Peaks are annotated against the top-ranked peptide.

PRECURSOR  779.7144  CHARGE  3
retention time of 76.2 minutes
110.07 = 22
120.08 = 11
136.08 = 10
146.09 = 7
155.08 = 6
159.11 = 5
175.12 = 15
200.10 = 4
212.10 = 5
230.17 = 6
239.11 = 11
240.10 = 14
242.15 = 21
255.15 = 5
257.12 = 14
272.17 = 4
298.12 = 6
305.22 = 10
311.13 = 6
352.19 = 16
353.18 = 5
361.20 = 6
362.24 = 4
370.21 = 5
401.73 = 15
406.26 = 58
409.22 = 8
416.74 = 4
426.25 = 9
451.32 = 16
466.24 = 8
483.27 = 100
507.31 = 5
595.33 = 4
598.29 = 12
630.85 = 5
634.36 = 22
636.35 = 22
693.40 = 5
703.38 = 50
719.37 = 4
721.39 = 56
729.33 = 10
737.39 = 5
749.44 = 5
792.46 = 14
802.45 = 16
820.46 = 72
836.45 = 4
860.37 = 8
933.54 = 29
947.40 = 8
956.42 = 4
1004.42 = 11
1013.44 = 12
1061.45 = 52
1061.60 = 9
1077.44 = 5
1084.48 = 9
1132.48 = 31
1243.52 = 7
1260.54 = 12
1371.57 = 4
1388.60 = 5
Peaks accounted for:
ion	m/z
y1 +R	175.12
y2 +P	272.17
y4 +PG	426.25
y5 +G	483.27
y6 +D	598.29
y7 +M	729.33
y11	1077.44
b1 +(tmtpro)-T	406.26
b3 +PM	634.36
b4 +S	721.39
b5 +V	820.46
b6 +L	933.54
b7 +Q	1061.60
y2-NH3	255.15
y4-NH3	409.22
y5-NH3	466.24
y10-CH4SO	956.42
y11-CH4SO	1013.44
y12-CH4SO	1084.48
b4-H2O	703.38
b5-H2O	802.45
a4	693.40
a5	792.46
internal GP	155.08
internal QA	200.10
internal GPG	212.10
internal LQ	242.15
internal QQ	257.12
internal LQQ	370.21
intact tag	305.22
Sequence: (tmtpro)-TPMSVLQQAGGSM(ox)MDGPGPR (very likely)
Modifications: a TMTpro tag on the N-terminus and oxidation on M13; Theoretical neutral mass: 2336.1248 Da; Error: -1.5 ppm; Backbone bonds with an ion: 13 of 19; Species: Homo sapiens; Precursor neutral mass: 2336.121 Da

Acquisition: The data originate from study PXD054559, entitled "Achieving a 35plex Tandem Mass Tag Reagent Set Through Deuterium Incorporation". The sample was taken from Homo sapiens. Protein cleavage by trypsin. Fragment ions were generated by HCD.